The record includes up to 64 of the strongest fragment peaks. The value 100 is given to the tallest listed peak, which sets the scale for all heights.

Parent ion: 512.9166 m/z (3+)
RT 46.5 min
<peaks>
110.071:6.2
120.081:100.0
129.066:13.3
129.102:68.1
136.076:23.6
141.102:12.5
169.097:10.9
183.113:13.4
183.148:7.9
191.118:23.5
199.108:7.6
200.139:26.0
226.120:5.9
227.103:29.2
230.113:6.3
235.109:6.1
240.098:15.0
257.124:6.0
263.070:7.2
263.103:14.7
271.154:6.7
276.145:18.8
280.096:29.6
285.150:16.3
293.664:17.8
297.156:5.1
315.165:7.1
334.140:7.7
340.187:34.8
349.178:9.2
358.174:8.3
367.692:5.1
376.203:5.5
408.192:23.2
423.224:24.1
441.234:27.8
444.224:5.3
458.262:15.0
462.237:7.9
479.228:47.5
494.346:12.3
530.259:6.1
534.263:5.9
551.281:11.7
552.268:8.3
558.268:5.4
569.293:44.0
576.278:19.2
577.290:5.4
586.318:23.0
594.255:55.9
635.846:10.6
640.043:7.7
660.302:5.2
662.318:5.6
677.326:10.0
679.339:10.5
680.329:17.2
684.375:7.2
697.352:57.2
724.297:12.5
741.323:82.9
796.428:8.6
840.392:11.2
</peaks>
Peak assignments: 280.096 = y2, 408.192 = y3, 479.228 = y4, 594.255 = y5, 741.323 = y6, 840.392 = y7, 227.103 = b2, 340.187 = b3, 441.234 = b4, 569.293 = b5, 697.352 = b6, 796.428 = b7, 263.070 = y2-NH3, 530.259 = y5-CH4SO, 677.326 = y6-CH4SO, 724.297 = y6-NH3, 423.224 = b4-H2O, 551.281 = b5-H2O, 552.268 = b5-NH3, 679.339 = b6-H2O, 680.329 = b6-NH3, 199.108 = a2, 200.139 = internal-AK, 230.113 = internal-TQ, 235.109 = internal-FD-CO, 257.124 = internal-QQ, 263.103 = internal-FD, 315.165 = internal-DAK, 334.140 = internal-FDA, 358.174 = internal-TQQ, 462.237 = internal-FDAK, 120.081 = Imm-F
Best candidate: PELTQQVFDAKNM[+15.9949] (confidence 0.99)
Modifications: oxidation on M13; Chemical formula: C66H105N17O23S; Explained intensity: 65%; Cleavages seen: 10 of 12; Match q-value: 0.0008; Protein: Tubulin beta chain (TUBB, P07437); Position in protein: 287-299; Neutral mass: 1535.728 Da

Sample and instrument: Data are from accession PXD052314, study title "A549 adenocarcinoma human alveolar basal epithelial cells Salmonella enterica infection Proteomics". The study's record names Escherichia coli and Homo sapiens. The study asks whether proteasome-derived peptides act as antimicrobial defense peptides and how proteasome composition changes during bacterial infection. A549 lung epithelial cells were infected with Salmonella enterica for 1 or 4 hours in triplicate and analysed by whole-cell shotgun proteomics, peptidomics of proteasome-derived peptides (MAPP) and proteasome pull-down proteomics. The sample: strain: A549; material: cells. Keep in mind that nobody digested this sample with a protease before measuring it. Acquisition: HCD on Orbitrap Exploris 480.